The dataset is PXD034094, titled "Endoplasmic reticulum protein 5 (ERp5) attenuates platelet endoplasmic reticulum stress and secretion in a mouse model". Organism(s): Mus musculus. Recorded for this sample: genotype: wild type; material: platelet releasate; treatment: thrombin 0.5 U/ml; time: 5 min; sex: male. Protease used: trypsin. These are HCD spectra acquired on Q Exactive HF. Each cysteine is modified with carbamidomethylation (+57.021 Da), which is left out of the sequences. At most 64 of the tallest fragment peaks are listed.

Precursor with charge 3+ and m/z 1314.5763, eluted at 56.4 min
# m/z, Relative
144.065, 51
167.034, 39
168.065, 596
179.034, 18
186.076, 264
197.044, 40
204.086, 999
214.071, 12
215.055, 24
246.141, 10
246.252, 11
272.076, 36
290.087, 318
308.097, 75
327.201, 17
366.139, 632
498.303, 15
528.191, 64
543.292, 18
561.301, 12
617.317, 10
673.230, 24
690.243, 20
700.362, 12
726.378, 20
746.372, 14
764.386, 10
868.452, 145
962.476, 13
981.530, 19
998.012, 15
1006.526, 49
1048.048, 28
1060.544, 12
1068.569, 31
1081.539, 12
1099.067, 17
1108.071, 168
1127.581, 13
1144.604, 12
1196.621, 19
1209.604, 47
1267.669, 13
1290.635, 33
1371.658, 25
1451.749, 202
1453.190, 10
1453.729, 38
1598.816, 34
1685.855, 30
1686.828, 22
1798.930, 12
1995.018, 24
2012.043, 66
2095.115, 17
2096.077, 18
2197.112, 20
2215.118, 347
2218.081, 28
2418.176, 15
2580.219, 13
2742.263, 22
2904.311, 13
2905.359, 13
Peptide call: VN(HexNAc4Hex5NeuGc1)LSFPSAQSLPASDTHLK - 90%
Mods: an N-glycan of composition HexNAc4Hex5NeuGc1 on N2 | Bond coverage: 11 of 18 | Source protein: Pregnancy zone protein (Pzp, Q61838) | Measured neutral mass: 3940.707 Da | Order taken from the database: V1-N2, P6-S7, P12-A13, S14-D15, T16-K19
Fragment assignments:
| m/z | ion |
|---|---|
| 498.30 | y4 |
| 700.36 | y6 |
| 868.45 | y8 |
| 981.53 | y9 |
| 1068.57 | y10 |
| 1196.62 | y11 |
| 1267.67 | y12 |
| 1451.75 | y14 |
| 726.38 | y14(2+) |
| 1598.82 | y15 |
| 1685.86 | y16 |
| 1798.93 | y17 |
| 327.20 | b3 |
| 561.30 | b5 |
| 1144.60 | b11 |
| 543.29 | b5-H2O |
| 1127.58 | b11-NH3 |
| 144.07 | oxonium HexNAc fragment |
| 168.07 | oxonium HexNAc-2H2O |
| 186.08 | oxonium HexNAc-H2O |
| 204.09 | oxonium HexNAc |
| 290.09 | oxonium NeuGc-H2O |
| 308.10 | oxonium NeuGc |
| 366.14 | oxonium HexHexNAc |
| 528.19 | oxonium Hex2HexNAc |
| 1006.53 | Y0(2+) |
| 1108.07 | Y1(2+) |
| 1209.60 | Y2(2+) |
| 1290.64 | Y3(2+) |
| 1371.66 | Y4(2+) |
| 2012.04 | Y0 |
| 2215.12 | Y1 |